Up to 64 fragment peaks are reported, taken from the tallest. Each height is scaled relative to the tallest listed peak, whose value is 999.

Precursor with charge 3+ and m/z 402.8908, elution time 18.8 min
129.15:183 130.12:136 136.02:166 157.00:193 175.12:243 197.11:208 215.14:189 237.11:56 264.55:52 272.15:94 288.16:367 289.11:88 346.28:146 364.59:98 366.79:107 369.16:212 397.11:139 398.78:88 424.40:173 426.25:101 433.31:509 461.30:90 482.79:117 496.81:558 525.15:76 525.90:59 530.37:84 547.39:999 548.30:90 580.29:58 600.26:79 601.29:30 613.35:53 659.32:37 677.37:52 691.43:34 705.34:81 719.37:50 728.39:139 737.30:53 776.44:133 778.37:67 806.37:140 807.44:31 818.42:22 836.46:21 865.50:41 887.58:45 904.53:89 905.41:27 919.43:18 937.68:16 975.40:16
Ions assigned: {"y9++": 547.39, "y8++": 496.81, "y2+": 288.16, "y1+": 175.12, "y5++": 369.16, "b2-H2O+": 197.11, "b2+": 215.14, "Y immonium": 136.02, "y6-NH3+": 776.44, "y7++": 461.30, "y4+": 580.29, "y5-NH3+": 719.37, "b8+": 919.43}
Call: ITAQGRYELR
Reliability: 0.99
Mods: none; Molecular formula: C52H87N17O16; Theoretical neutral mass: 1205.6517 Da; Mass error: -0.9 ppm; Share of listed intensity explained: 47%; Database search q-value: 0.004; Protein: Tenascin-R (Tnr, Q8BYI9); Protein positions: 1218-1227; Organism: Mus musculus; Precursor neutral mass: 1205.651 Da

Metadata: Organism(s): Mus musculus. Recorded for this sample: strain: Swiss; material: brain synaptic membrane fraction; time: postnatal day 15. Enzyme used for proteolysis: trypsin. Acquisition: HCD on Orbitrap Fusion. Fragment masses are of low resolution, good to about 0.5 m/z.